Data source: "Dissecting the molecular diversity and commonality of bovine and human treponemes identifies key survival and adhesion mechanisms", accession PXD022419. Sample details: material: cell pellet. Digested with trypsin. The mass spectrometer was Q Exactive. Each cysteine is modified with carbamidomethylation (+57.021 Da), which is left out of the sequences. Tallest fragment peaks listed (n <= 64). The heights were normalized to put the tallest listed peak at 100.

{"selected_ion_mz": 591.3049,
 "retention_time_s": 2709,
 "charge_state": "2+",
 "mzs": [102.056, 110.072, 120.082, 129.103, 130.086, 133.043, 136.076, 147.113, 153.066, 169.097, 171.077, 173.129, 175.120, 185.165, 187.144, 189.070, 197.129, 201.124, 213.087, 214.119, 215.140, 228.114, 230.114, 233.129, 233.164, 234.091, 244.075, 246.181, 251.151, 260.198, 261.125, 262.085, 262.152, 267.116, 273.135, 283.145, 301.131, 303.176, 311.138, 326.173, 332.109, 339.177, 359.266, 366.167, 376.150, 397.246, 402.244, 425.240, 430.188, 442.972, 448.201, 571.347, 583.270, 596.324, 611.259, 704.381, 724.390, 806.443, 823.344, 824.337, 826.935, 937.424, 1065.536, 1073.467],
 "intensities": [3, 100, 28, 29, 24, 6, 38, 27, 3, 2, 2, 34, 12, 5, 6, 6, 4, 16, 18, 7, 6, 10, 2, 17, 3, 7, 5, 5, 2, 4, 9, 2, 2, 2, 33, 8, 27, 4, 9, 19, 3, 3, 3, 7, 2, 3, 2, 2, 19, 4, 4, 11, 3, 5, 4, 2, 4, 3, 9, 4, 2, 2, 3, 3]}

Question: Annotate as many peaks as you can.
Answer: 147.113 = y1 +K, 246.181 = y2 +V, 359.266 = y3 +L, 571.347 = y5 +PD, 301.131 = b2 +HY, 448.201 = b3 +F, 611.259 = b4 +Y, 823.344 = b6 +PD, 129.103 = y1-H2O, 130.086 = y1-NH3, 430.188 = b3-H2O, 273.135 = a2, 583.270 = a4, 213.087 = int. PD, 233.129 = int. YP-CO, 261.125 = int. YP, 283.145 = int. YF-CO, 311.138 = int. YF, 326.173 = int. PDL, 376.150 = int. YPD, 425.240 = int. PDLV, 110.072 = H immonium, 120.082 = F immonium, 136.076 = Y immonium

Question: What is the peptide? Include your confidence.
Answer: HYFYPDLVK (prob. 99%)

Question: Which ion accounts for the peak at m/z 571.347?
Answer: m/z 571.347 is due to y5, that is, the last 5 residues (PDLVK), charge 1+.

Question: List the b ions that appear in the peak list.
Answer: b2, b3, b4 and b6.